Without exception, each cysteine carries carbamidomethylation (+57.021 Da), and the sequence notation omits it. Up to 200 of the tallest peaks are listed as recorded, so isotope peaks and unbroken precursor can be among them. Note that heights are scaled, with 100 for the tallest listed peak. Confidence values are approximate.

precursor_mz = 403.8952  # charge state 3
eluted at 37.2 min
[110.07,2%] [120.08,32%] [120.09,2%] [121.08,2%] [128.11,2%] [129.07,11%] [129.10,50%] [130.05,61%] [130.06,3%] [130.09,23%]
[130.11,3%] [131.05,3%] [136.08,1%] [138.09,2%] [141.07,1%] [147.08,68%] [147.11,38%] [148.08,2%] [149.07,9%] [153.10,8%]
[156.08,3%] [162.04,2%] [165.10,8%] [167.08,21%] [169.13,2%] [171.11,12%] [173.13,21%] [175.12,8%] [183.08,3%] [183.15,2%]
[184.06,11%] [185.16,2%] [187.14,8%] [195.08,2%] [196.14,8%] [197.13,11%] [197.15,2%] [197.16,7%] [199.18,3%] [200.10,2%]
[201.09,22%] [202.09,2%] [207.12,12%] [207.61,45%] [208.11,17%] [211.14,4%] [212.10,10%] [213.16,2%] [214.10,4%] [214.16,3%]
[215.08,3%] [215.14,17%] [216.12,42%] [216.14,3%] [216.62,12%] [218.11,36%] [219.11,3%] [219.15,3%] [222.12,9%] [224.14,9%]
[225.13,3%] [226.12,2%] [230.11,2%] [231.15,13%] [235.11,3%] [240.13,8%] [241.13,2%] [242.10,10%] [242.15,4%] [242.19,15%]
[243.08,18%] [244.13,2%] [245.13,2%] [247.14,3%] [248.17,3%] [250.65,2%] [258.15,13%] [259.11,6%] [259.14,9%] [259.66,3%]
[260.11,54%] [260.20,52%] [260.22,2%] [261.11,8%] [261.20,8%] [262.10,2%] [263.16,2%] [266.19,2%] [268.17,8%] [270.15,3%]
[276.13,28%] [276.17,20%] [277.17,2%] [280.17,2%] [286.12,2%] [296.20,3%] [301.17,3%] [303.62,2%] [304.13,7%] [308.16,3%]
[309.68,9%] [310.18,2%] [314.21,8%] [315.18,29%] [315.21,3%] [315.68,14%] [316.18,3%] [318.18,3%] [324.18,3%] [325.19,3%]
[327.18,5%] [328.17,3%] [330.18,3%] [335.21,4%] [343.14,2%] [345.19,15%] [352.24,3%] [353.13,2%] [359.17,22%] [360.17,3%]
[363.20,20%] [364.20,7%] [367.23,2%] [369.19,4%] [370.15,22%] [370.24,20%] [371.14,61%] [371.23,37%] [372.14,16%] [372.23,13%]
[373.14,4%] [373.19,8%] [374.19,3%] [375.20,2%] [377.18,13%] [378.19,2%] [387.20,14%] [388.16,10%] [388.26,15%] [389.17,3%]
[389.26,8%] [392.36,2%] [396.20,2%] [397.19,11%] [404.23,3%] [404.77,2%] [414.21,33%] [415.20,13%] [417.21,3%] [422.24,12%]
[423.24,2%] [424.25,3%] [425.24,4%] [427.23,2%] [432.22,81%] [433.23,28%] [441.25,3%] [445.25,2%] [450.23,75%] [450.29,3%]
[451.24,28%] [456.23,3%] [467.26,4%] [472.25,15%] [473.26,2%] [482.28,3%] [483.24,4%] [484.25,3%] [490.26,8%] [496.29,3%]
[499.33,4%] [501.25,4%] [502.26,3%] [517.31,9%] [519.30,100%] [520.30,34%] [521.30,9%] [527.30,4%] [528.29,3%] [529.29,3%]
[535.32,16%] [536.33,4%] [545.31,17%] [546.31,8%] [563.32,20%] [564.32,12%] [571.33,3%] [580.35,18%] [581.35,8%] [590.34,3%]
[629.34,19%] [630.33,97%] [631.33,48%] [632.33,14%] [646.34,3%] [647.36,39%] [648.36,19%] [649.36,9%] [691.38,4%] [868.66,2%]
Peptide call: KFSSIQMQLK
Conf.: very high
Mods: none
Formula: C54H92N14O15S
Intensity explained: 46%
Backbone bonds with an ion: 8 of 9
Peaks accounted for: 120.08 (F immonium) | 121.08 (F immonium 13C) | 129.10 (y_1-H2O+) | 130.09 (y_1-NH3+) | 147.11 (y_1+) | 242.19 (y_2-H2O+) | 248.17 (a_2+) | 259.14 (b_2-NH3+) | 260.20 (y_2+) | 261.20 (y_2+ 13C) | 276.17 (b_2+) | 277.17 (b_2+ 13C) | 335.21 (a_3+) | 345.19 (b_3-H2O+) | 363.20 (b_3+) | 364.20 (b_3+ 13C) | 370.24 (y_3-H2O+) | 371.23 (y_3-NH3+) | 372.23 (y_3-NH3+ 13C) | 373.19 (int. IQM) | 374.19 (int. IQM 13C) | 388.16 (int. QMQ) | 388.26 (y_3+) | 389.17 (int. QMQ 13C) | 389.26 (y_3+ 13C) | 422.24 (a_4+) | 423.24 (a_4+ 13C) | 432.22 (b_4-H2O+) | 433.23 (b_4-H2O+ 13C) | 450.23 (b_4+) | 451.24 (b_4+ 13C) | 501.25 (int. IQMQ) | 502.26 (y_4-NH3+) | 519.30 (y_4+) | 520.30 (y_4+ 13C) | 535.32 (a_5+) | 536.33 (a_5+ 13C) | 545.31 (b_5-H2O+) | 546.31 (b_5-H2O+ 13C) | 563.32 (b_5+) | 564.32 (b_5+ 13C) | 630.33 (y_5-NH3+) | 631.33 (y_5-NH3+ 13C) | 632.33 (y_5-NH3+ 13C2) | 647.36 (y_5+) | 648.36 (y_5+ 13C) | 649.36 (y_5+ 13C2) | 691.38 (b_6+)

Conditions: Organism(s): Homo sapiens. Enzyme: trypsin. Fragmentation by HCD.